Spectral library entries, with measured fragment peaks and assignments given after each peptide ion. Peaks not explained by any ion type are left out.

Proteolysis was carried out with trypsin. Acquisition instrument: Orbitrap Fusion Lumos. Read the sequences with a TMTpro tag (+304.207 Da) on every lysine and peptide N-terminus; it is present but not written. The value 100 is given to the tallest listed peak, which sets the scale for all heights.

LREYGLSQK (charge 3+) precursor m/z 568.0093
    1123.65; 11 (b7)
    1036.61; 8 (b6)
    906.50; 17 (b5-NH3)
    686.42; 18 (b3-NH3)
    666.41; 27 (y3)
    626.36; 14 (b8(2+))
    579.38; 55 (y2)
    562.35; 16 (y2-NH3)
    491.30; 8 (y6-H2O(2+))
    462.27; 7 (b5(2+))
    451.32; 100 (y1)
    418.30; 6 (b1)
    343.71; 6 (b3-NH3(2+))
    305.21; 34 (whole tag)
How sure: almost certain

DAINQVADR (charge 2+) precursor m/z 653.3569
    1131.59; 26 (b8)
    945.53; 11 (b6)
    886.47; 100 (y8)
    846.46; 28 (b5)
    818.47; 6 (a5)
    815.44; 7 (y7)
    718.40; 19 (b4)
    702.35; 10 (y6)
    685.33; 8 (y6-NH3)
    644.84; 10 (p-NH3(2+))
    644.35; 7 (p-H2O(2+))
    604.36; 36 (b3)
    588.31; 8 (y5)
    491.28; 22 (b2)
    460.25; 6 (y4)
    420.24; 27 (b1)
    344.16; 11 (y3-NH3)
    305.21; 8 (whole tag)
    290.15; 5 (y2)
    273.12; 8 (y2-NH3)
    175.12; 63 (y1)
How sure: almost certain

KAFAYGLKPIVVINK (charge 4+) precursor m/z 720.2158
    1359.82; 10 (b7)
    1100.71; 9 (b12(2+))
    1086.72; 69 (y7)
    896.57; 40 (b8(2+))
    876.58; 28 (y5)
    777.52; 57 (y4)
    734.14; 38 (b12(3+))
    701.45; 63 (b11(3+) iso1)
    701.12; 45 (b11(3+))
    680.42; 32 (b7(2+))
    678.45; 70 (y3)
    668.43; 51 (b10(3+) iso1)
    668.09; 34 (b10(3+))
    623.87; 26 (b6(2+))
    598.05; 100 (b8(3+))
    595.37; 15 (b5(2+))
    565.36; 84 (y2)
    513.83; 34 (b4(2+))
    478.31; 27 (b3(2+))
    451.32; 46 (y1)
    409.28; 13 (int. PIVV)
    404.78; 13 (b2(2+))
    369.26; 12 (b1(2+))
    310.21; 16 (int. PIV)
    305.21; 47 (whole tag)
How sure: almost certain